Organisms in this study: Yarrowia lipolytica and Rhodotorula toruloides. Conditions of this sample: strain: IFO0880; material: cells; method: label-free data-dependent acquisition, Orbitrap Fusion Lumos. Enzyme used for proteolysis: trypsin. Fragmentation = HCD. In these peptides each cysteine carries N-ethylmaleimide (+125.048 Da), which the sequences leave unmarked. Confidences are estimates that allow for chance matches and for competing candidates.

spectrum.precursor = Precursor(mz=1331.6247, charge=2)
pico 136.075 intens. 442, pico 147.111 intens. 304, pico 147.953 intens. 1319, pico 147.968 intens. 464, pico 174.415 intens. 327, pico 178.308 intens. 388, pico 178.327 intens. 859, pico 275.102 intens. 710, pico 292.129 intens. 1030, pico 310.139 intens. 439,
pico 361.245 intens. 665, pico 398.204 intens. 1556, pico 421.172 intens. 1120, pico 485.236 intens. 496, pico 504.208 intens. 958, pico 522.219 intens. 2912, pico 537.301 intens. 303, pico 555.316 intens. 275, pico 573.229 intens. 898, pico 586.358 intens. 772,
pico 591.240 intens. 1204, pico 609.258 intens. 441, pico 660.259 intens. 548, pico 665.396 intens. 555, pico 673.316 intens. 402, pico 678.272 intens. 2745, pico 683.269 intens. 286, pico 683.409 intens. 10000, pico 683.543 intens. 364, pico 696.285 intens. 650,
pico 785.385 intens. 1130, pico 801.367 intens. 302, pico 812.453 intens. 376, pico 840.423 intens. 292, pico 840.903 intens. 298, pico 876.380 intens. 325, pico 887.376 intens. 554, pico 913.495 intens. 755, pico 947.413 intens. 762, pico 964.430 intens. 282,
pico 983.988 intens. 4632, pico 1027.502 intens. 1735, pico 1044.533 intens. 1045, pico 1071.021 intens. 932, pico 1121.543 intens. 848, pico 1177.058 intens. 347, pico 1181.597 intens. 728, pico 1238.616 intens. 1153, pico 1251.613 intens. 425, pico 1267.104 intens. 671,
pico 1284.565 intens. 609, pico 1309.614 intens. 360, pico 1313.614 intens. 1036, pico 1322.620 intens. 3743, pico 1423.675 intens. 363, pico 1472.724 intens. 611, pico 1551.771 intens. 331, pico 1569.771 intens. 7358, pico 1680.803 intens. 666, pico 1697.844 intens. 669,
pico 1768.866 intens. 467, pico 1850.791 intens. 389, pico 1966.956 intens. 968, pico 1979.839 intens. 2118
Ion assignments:
136.075 Y immonium
147.111 y1
275.102 b2-H2O
292.129 int. YQ
361.245 y3
398.204 int. PTAQ
421.172 b3
504.208 b4-H2O
522.219 b4
537.301 int. PPQTL
586.358 y5
591.240 b5-H2O
609.258 b5
665.396 y6-H2O
678.272 b6-H2O
683.409 y6
696.285 b6
785.385 y14++
812.453 y7
840.423 y15-H2O++
840.903 y15-NH3++
876.380 b8-H2O
913.495 y8
947.413 b9-H2O
983.988 y18++
1027.502 y19++
1044.533 y9
1071.021 y20++
1121.543 y21++
1177.058 y22-NH3++
1181.597 y10
1238.616 y11
1267.104 y23++
1322.620 precursor-H2O++
1472.724 y13
1551.771 y14-H2O
1569.771 y14
1680.803 y15-NH3
1697.844 y15
1768.866 y16
1850.791 b17
1966.956 y18
1979.839 b18
Best match: [+42.0106]-SYQTSSPTAQPSFGHMTEPPQTLK
Certainty: 0.99
Error: -1.2 ppm; Intensity explained: 84%; Cleavages seen: 18 of 23; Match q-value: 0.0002; Protein match: Ras-related protein Rab-18 (AAT19DRAFT_16806, A0A2T0A4D9); Protein positions: 2-25; Protein's organism: Rhodotorula toruloides; Measured neutral mass: 2661.235 Da; Stretches of unproven order: Y2-Q3, P7-T8, S12-F13, P20-Q21, T22-L23